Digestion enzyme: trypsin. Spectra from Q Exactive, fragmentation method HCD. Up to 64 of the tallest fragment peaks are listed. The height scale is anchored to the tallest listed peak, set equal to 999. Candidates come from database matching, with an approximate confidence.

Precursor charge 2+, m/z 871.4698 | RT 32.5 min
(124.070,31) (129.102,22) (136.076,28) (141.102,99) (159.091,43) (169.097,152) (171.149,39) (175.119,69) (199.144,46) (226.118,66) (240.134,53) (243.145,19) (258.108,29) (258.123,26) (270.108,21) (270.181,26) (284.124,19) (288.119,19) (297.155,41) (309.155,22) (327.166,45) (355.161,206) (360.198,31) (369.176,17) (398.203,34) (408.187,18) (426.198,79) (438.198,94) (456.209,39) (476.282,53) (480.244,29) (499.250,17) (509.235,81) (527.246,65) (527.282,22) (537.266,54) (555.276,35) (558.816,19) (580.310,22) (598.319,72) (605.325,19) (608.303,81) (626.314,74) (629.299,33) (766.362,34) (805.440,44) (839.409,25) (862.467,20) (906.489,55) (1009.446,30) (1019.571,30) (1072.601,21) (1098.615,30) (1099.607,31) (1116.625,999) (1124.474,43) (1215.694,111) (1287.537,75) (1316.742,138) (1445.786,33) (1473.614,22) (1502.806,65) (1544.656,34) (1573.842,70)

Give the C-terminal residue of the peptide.
R = arginine.

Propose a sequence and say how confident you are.
- APAGETVPLTSIESTLR [firm]

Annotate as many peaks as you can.
1116.63 = y10, 355.16 = int. PAGE, 169.10 = b2, 1316.74 = y12, 1215.69 = y11, 141.10 = a2, 608.30 = b7-H2O, 509.24 = b6-H2O, 426.20 = b5, 626.31 = b7, 598.32 = a7, 1573.84 = y15, 175.12 = y1, 226.12 = int. PAG, 1502.81 = y14, 527.25 = b6, 906.49 = y8, 476.28 = y4, 240.13 = b3, 805.44 = y7, 297.16 = b4, 456.21 = int. PAGET, 555.28 = int. PAGETV, 398.20 = a5, 1445.79 = y13, 1099.61 = y10-NH3, 1098.62 = y10-H2O, 1019.57 = y9, 258.11 = int. AGE, 270.11 = int. GET-H2O, 862.47 = precursor-H2O++, 558.82 = y10++, 288.12 = int. GET, 605.33 = y5, 408.19 = b5-H2O, 499.25 = a6

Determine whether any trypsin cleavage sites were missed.
Zero.